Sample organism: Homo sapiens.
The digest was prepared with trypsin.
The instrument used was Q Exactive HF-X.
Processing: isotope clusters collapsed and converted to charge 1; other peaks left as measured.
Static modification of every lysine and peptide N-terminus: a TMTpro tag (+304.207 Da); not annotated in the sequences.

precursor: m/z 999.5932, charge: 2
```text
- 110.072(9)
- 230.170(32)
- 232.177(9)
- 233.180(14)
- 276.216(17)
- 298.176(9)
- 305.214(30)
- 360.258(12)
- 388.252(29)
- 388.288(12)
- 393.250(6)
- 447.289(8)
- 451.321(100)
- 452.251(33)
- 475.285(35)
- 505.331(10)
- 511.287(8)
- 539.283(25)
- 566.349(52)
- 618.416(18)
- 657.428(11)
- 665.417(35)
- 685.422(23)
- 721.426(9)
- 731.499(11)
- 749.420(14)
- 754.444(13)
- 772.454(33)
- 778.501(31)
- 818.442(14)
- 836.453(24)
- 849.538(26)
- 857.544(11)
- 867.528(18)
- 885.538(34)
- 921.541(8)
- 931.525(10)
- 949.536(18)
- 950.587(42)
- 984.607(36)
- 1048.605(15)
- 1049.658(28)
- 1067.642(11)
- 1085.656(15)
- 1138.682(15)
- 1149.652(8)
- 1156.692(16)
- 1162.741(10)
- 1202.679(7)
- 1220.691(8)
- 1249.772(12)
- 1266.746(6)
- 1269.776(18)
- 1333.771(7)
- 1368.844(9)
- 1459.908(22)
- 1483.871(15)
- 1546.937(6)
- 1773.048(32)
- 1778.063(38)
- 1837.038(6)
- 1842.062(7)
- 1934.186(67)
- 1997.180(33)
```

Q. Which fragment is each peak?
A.
451.321,y(1)
566.349,y(2)
665.417,y(3)
778.501,y(4)
849.538,y(5)
950.587,y(6)
1049.658,y(7)
1162.741,y(8)
1249.772,y(9)
1459.908,y(11)
1546.937,y(12)
452.251,b(1)
539.283,b(2)
749.420,b(4)
836.453,b(5)
949.536,b(6)
1048.605,b(7)
1149.652,b(8)
1220.691,b(9)
1333.771,b(10)
475.285,b(2)-CH4SO
685.422,b(4)-CH4SO
772.454,b(5)-CH4SO
818.442,b(5)-H2O
885.538,b(6)-CH4SO
931.525,b(6)-H2O
984.607,b(7)-CH4SO
1085.656,b(8)-CH4SO
1156.692,b(9)-CH4SO
1202.679,b(9)-H2O
1269.776,b(10)-CH4SO
1368.844,b(11)-CH4SO
1483.871,b(12)-CH4SO
511.287,a(2)
721.426,a(4)
921.541,a(6)
298.176,SPL internal
305.214,cleaved tag

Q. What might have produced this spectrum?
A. M[+15.9949]SPLSIVTALVDK - firm